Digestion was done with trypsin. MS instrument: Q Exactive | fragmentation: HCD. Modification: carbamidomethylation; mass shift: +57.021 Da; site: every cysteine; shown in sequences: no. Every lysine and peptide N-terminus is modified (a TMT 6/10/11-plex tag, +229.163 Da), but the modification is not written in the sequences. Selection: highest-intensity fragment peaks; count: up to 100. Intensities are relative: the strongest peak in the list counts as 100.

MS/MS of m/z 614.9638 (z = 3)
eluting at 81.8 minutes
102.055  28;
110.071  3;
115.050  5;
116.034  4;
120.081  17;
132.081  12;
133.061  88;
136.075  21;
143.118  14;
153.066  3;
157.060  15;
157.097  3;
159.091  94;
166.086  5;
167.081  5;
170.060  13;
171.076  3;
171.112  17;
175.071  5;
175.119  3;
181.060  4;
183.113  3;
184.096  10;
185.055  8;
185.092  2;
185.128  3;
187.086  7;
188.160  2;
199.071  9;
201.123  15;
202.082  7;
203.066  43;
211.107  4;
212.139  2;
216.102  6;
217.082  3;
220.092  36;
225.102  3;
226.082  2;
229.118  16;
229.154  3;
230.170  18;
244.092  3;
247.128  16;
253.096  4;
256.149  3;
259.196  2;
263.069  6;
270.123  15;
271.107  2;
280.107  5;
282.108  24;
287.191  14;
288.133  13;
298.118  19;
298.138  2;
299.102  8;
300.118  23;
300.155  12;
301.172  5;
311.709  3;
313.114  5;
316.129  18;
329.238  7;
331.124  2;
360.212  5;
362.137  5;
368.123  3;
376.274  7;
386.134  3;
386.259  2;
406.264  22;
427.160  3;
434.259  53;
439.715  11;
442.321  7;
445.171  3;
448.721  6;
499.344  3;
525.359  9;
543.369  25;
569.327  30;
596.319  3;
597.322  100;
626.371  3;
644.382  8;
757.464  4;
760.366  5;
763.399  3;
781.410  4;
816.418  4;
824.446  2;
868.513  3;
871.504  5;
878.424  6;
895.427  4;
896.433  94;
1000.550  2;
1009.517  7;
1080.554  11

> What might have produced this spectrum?
GFYPSDIAVEWESN [0.99]

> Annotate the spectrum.
ion	m/z
y1+	133.06
y2+	220.09
b1+	287.19
b2+	434.26
b3+	597.32
b5+	781.41
b6+	896.43
b7+	1009.52
b8+	1080.55
y1-H2O+	115.05
y1-NH3+	116.03
y2-H2O+	202.08
y2-NH3+	203.07
y3-H2O+	331.12
b5-H2O+	763.40
b6-H2O+	878.42
a1+	259.20
a2+	406.26
a3+	569.33
internal AV-CO	143.12
internal PS-CO	157.10
internal PS-H2O	167.08
internal AV	171.11
internal PS	185.09
internal IA	185.13
internal ES-H2O	199.07
internal DI-CO	201.12
internal ES	217.08
internal DI	229.12
internal PSD-H2O	282.11
internal EW-CO	288.13
internal EW-H2O	298.12
internal PSD	300.12
internal DIA	300.16
internal EW	316.13
internal EWE-H2O	427.16
internal EWE	445.17
Imm-E	102.06
Imm-F	120.08
Imm-Y	136.08
Imm-W	159.09
cleaved tag	230.17